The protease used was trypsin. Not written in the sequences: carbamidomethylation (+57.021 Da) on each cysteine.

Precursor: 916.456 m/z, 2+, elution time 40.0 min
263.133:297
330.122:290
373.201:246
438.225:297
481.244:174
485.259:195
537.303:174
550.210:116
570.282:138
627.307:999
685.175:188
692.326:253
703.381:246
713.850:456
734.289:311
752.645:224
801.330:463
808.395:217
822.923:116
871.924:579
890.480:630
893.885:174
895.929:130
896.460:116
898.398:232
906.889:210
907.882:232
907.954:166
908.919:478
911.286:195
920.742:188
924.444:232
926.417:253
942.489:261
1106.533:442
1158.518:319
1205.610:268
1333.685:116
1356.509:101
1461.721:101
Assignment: DGVVQQVDTPQNLYQK
Probability: 90%
Also possible: nothing close
Modified residues: none
Cleavages seen: 5 of 15
Order not shown by the fragments: D1-V4, D8-T9, P10-K16
Peaks accounted for:
263.133:297 = unknown
330.122:290 = unknown
373.201:246 = unknown
438.225:297 = unknown
481.244:174 = b5-18
485.259:195 = unknown
537.303:174 = unknown
550.210:116 = unknown
570.282:138 = unknown
627.307:999 = b6
685.175:188 = unknown
692.326:253 = unknown
703.381:246 = unknown
713.850:456 = unknown
734.289:311 = unknown
752.645:224 = unknown
801.330:463 = unknown
808.395:217 = unknown
822.923:116 = unknown
871.924:579 = unknown
890.480:630 = y7
893.885:174 = unknown
895.929:130 = unknown
896.460:116 = unknown
898.398:232 = unknown
906.889:210 = unknown
907.882:232 = unknown
907.954:166 = prec-17(2+)
908.919:478 = unknown
911.286:195 = unknown
920.742:188 = unknown
924.444:232 = b9-18
926.417:253 = unknown
942.489:261 = unknown
1106.533:442 = y9
1158.518:319 = unknown
1205.610:268 = y10
1333.685:116 = y11
1356.509:101 = unknown
1461.721:101 = y12